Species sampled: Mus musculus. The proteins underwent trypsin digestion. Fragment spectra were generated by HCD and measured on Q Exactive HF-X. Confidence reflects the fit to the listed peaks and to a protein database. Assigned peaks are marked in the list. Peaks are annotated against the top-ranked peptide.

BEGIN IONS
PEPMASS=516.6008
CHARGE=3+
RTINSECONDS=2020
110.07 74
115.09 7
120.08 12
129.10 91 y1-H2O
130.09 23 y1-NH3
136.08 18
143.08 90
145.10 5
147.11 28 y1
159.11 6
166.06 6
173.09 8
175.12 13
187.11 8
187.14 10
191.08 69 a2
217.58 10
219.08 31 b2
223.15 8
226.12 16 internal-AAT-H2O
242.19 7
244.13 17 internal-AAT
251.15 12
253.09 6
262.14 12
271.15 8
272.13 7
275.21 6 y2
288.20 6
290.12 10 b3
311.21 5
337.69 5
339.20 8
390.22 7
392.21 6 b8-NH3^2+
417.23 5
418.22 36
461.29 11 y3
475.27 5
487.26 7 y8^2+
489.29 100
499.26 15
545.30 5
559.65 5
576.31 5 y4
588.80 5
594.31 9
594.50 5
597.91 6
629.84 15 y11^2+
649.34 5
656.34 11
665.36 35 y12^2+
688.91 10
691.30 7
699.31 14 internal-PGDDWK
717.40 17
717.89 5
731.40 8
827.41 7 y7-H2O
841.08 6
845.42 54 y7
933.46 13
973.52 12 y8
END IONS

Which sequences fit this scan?
SMAATIKPGDDWKK
Estimated probability: 99%